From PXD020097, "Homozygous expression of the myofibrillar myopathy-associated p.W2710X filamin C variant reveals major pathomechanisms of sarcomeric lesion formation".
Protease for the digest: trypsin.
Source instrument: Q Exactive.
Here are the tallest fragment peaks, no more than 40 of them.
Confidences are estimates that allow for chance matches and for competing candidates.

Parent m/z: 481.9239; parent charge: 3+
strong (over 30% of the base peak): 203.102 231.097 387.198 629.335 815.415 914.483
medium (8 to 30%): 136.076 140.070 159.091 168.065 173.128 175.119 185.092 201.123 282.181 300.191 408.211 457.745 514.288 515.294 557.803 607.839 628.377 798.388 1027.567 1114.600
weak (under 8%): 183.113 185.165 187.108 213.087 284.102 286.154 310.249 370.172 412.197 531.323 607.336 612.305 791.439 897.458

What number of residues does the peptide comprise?
Peptide length = 12 residues.

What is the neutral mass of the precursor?
From (m/z − 1.00728) × 3 we get 1442.750 Da.

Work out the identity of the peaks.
[(175.12, "y1 +R"), (387.20, "y3 +PD"), (515.29, "y4 +K"), (629.34, "y5 +N"), (408.21, "y6 2+ +W"), (914.48, "y7 +V"), (457.75, "y7 2+"), (1027.57, "y8 +L"), (514.29, "y8 2+"), (1114.60, "y9 +S"), (557.80, "y9 2+"), (607.34, "y10 2+ +V"), (231.10, "b2 +TE"), (370.17, "y3-NH3"), (612.31, "y5-NH3"), (798.39, "y6-NH3"), (897.46, "y7-NH3"), (213.09, "b2-H2O"), (203.10, "a2"), (173.13, "int. SL-CO"), (183.11, "int. SL-H2O"), (187.11, "int. VS"), (201.12, "int. SL"), (282.18, "int. VSL-H2O"), (286.15, "int. VW"), (300.19, "int. VSL"), (159.09, "immonium W")]

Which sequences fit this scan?
TEVSLVWNKPDR - very strong, 99%

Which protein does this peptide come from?
Titin (Ttn, A2ASS6), residues 19213 to 19224.

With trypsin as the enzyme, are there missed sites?
No missed cleavages.